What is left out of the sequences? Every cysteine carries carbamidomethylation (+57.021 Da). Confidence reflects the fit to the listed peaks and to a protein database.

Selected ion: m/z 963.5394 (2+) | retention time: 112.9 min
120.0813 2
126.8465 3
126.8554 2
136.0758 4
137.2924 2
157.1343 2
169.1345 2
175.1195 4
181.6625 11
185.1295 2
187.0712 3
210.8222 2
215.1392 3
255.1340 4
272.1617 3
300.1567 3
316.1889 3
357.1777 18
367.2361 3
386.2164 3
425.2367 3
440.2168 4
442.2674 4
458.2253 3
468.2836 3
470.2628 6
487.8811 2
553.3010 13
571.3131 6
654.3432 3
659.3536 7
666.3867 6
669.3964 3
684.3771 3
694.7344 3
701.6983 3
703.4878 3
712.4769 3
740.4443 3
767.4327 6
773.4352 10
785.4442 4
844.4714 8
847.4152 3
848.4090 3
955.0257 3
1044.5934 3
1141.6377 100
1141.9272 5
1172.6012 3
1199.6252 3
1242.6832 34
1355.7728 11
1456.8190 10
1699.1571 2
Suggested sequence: DALGLTLTPSLAPW(diox)VALR [85%]
PTMs: dioxidation on W14
Chemical formula: C88H144N22O26
Calculated mass: 1925.0622 Da
Share of listed intensity explained: 74%
Cleavages seen: 11 of 17
Stretches of unproven order: D1-A2, S10-L11, P13-L17
Assignments: 157.1343 = internal AL-CO, 175.1195 = y1, 185.1295 = internal AL, 187.0712 = b2, 215.1392 = internal LT, 272.1617 = a3, 300.1567 = b3, 316.1889 = internal TLT, 357.1777 = b4, 442.2674 = a5, 470.2628 = b5, 553.3010 = b6-H2O, 571.3131 = b6, 659.3536 = y5-NH3, 666.3867 = b7-H2O, 767.4327 = b8-H2O, 773.4352 = y6, 785.4442 = b8, 844.4714 = y7, 955.0257 = p-NH3++, 1044.5934 = y9, 1141.6377 = y10, 1242.6832 = y11, 1355.7728 = y12, 1456.8190 = y13

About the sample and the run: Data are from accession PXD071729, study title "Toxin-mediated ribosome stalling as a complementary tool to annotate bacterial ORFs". The biological source of the sample is Mycobacterium tuberculosis H37Rv. Digestion of the proteins employed trypsin. Spectrometer: Orbitrap Eclipse.